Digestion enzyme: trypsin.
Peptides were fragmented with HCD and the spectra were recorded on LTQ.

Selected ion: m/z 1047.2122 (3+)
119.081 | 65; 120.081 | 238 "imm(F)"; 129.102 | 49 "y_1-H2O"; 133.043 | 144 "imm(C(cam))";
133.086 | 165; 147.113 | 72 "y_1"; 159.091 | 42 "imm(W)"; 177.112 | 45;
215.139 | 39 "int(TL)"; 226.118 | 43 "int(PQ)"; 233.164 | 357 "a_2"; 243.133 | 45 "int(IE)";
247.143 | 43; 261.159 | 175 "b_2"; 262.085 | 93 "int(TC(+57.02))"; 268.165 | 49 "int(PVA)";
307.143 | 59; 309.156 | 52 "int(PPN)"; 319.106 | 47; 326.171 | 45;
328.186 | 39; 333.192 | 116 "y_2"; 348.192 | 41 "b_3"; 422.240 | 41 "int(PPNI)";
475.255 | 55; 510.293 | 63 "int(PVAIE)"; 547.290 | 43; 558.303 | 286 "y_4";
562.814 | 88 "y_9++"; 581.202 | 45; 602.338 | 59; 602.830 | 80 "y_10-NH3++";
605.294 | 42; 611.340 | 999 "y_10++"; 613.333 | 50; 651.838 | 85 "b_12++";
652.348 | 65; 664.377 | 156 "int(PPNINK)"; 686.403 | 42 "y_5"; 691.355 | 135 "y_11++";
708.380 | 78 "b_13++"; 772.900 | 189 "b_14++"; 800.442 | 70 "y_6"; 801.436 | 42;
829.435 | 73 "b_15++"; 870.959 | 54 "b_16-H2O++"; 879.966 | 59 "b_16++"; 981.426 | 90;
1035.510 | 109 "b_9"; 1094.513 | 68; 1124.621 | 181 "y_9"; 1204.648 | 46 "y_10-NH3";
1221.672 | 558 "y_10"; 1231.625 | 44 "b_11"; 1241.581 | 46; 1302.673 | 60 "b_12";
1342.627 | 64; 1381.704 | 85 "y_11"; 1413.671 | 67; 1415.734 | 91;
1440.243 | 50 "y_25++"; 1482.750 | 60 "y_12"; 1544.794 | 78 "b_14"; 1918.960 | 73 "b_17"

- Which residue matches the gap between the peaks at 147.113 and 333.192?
  A gap of 186.079 fits tryptophan (W), residue mass 186.079.

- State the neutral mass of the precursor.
  3138.615 Da; that is (m/z − 1.00728) times 3.

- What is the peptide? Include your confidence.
  * FLSDDSTLRPVAIELTC(+57.02)PPNINKPQWK	firm, 99%

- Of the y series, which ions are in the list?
  y1, y2, y4, y5, y6, y9, y10, y11, y12 and y25.

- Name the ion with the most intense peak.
  The identity of the m/z 611.340 peak is y_10++: the last 10 residues (PPNINKPQWK), charge 2+.

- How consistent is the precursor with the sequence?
  Calculated m/z: 1047.2130; error: -0.8 ppm.

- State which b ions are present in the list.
  b2, b3, b9, b11, b12, b13, b14, b15, b16 and b17.